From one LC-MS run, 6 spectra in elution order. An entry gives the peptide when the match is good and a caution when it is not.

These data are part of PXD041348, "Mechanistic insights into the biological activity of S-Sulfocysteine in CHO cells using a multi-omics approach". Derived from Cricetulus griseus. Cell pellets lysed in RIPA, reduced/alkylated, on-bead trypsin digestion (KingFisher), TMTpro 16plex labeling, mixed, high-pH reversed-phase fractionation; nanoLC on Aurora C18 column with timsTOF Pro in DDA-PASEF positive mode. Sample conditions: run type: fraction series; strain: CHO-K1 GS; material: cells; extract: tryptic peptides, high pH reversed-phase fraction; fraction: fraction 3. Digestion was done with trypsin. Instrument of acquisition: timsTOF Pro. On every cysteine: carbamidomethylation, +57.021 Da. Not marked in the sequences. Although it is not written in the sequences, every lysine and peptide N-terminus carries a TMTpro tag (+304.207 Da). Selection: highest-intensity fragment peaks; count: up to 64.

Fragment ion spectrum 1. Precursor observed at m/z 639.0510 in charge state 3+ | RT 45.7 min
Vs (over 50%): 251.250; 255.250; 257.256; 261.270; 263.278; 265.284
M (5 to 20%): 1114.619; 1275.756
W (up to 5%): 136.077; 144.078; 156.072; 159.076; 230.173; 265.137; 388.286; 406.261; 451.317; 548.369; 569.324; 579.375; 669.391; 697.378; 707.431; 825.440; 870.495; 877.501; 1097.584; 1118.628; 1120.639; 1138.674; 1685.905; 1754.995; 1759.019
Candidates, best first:
1. SKEQGTQPK (0.90)
Formula: C65[13C]21H146N16[15N]6O25; Share of listed intensity explained: 2%; Observed mass: 1914.131 Da
Peak assignments:
- 1120.639: b_5-H2O
- 548.369: y_2
- 451.317: y_1
- 1138.674: b_5

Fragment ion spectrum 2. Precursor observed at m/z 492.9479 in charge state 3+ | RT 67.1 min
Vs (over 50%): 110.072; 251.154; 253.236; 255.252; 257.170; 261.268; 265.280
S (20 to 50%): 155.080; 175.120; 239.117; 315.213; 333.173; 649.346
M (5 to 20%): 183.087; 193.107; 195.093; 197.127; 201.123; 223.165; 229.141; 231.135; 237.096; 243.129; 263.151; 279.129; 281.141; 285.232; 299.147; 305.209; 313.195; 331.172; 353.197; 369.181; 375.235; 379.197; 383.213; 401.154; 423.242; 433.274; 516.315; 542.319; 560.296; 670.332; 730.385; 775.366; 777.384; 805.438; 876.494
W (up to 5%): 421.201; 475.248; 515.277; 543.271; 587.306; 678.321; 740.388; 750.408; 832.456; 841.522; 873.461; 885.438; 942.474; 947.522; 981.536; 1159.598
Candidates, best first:
1. QLRPGMDLSR (0.90)
Formula: C56[13C]7H110N18[15N]2O18S; Share of listed intensity explained: 6%; Observed mass: 1475.822 Da
Peak assignments:
- 175.120: y_1
- 433.274: b_1
- 775.366: y_7
- 375.235: y_3
- 678.321: y_6

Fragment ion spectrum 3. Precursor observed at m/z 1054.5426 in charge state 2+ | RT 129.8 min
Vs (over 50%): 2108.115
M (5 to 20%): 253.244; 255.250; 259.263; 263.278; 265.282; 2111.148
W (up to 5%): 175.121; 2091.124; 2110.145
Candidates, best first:
1. LVTDCVSAMNPDNVLR (0.60)
Observed mass: 2107.071 Da
Peak assignments:
- 175.121: y_1

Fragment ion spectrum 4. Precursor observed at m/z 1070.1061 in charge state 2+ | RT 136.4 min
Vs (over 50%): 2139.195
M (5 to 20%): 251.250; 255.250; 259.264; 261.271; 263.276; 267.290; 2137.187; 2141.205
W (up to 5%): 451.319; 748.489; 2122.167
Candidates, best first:
1. ACVDTALENLPSLK (0.60)
Observed mass: 2138.198 Da
Peak assignments:
- 2139.195: precursor
- 748.489: y_4
- 451.319: y_1

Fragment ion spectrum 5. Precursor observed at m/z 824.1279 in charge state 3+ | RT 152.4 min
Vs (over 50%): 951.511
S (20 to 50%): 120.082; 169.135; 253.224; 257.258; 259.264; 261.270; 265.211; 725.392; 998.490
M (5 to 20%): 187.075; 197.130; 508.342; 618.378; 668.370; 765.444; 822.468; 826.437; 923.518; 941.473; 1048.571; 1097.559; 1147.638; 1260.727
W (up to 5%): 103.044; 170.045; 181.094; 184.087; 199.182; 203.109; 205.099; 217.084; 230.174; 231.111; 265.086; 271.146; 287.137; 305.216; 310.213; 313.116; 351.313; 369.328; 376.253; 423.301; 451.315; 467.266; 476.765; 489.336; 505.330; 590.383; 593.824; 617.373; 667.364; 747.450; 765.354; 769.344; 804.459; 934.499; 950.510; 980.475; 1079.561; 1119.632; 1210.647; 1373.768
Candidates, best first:
1. ALEFGEPVLLVGDTGCGK (0.90)
Formula: C98[13C]14H182N22[15N]4O33S; Share of listed intensity explained: 60%; Observed mass: 2469.362 Da
Peak assignments:
- 951.511: b_6
- 169.135: int PV-CO
- 998.490: y_7
- 725.392: y_4
- 120.082: imm F
- 618.378: b_3
- 822.468: b_5
- 765.444: b_4
- 1147.638: b_8
- 508.342: y_2
- 197.130: int PV
- 826.437: y_5
- 1097.559: y_8
- 941.473: y_6
- 1260.727: b_9
- 668.370: y_3
- 923.518: a_6
- 1048.571: b_7
- 310.213: int PVL
- 1210.647: y_9
- 1119.632: a_8
- 489.336: b_2
- 451.315: y_1
- 376.253: b_1
- 747.450: b_4-H2O
- 804.459: b_5-H2O
- 305.216: whole tag
- 590.383: a_3
- 1079.561: y_8-H2O
- 980.475: y_7-H2O
- 205.099: int FG
- 217.084: int DT

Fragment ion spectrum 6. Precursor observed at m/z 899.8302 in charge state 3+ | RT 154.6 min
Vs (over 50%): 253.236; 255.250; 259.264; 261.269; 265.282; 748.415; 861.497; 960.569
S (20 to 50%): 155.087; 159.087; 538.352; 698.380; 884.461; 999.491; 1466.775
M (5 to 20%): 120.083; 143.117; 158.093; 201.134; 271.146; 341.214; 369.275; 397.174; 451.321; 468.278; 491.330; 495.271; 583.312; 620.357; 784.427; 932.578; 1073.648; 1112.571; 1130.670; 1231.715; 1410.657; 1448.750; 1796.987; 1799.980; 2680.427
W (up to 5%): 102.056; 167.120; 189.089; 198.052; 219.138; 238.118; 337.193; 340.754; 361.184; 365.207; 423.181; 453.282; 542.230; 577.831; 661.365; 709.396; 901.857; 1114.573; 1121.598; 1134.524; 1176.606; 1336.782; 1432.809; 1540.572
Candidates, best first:
1. VSEQIVIGTPGTVLDWCSK (0.99)
Formula: C108[13C]14H199N25[15N]4O36S; Share of listed intensity explained: 41%; Observed mass: 2696.469 Da
Peak assignments:
- 861.497: b_5
- 960.569: b_6
- 748.415: b_4
- 1466.775: y_10
- 698.380: y_3
- 538.352: y_2
- 999.491: y_5
- 884.461: y_4
- 1112.571: y_6
- 1073.648: b_7
- 1130.670: b_8
- 620.357: b_3
- 583.312: int PGTVLD
- 1448.750: y_10-H2O
- 932.578: a_6
- 451.321: y_1
- 468.278: int PGTVL
- 1231.715: b_9
- 1796.987: b_15-NH3
- 102.056: imm E